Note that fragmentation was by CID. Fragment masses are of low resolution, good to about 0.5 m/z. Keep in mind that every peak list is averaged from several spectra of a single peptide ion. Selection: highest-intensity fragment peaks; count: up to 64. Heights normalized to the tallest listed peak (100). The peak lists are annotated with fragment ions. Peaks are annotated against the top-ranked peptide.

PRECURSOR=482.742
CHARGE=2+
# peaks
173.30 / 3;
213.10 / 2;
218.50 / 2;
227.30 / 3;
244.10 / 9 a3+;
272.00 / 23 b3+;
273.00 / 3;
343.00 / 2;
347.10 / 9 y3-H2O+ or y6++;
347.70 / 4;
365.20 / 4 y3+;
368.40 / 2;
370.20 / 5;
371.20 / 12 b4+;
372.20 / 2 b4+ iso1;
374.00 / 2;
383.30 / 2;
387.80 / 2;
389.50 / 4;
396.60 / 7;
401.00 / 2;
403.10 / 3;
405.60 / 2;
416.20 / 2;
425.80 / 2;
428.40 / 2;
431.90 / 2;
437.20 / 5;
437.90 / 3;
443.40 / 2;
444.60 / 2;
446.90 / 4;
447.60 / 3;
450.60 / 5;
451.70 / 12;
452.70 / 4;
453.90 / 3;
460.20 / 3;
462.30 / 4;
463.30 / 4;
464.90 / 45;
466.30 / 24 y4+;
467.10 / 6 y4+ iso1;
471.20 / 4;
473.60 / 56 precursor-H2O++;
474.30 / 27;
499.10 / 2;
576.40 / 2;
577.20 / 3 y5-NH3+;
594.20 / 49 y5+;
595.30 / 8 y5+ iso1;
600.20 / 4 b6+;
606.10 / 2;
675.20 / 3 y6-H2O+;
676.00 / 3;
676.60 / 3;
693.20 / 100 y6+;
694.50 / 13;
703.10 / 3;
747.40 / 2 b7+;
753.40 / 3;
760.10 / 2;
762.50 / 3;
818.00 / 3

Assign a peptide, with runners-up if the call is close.
DGVVQTM[+15.9949]AK
Certainty: almost certain

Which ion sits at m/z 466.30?
The signal at m/z 466.30 is annotated y4+: the last 4 residues (TMAK), charge 1+.

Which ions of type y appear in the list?
y3, y4, y5 and y6.